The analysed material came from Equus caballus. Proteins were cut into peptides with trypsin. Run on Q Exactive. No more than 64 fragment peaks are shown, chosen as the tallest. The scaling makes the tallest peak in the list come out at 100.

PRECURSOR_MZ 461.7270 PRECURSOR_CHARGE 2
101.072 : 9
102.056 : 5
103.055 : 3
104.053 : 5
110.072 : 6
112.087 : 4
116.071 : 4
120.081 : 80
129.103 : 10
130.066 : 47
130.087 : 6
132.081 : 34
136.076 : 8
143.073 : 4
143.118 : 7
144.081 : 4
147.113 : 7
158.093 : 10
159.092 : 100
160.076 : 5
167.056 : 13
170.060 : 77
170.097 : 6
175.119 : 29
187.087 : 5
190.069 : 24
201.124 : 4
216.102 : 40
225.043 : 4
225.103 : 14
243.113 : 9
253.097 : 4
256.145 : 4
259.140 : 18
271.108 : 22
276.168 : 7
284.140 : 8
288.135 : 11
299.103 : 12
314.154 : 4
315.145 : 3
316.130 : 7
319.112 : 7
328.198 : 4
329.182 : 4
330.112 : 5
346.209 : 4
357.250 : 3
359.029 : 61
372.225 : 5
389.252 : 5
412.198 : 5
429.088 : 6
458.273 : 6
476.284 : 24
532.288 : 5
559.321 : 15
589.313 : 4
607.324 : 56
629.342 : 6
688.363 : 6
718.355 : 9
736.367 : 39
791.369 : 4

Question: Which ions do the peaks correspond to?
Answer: {"175.119": "y1 +R", "276.168": "y2 +T", "389.252": "y3 +L", "476.284": "y4 +S", "607.324": "y5 +M", "736.367": "y6 +E", "316.130": "b2 +WE", "158.093": "y1-NH3", "259.140": "y2-NH3", "372.225": "y3-NH3", "458.273": "y4-H2O", "589.313": "y5-H2O", "718.355": "y6-H2O", "288.135": "a2", "102.056": "immonium E", "104.053": "immonium M", "112.087": "immonium R-NH3", "159.092": "immonium W"}

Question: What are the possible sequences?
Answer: WEMSLTR - firm

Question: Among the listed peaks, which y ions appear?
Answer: y1, y2, y3, y4, y5 and y6.

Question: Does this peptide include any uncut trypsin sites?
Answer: Zero missed sites.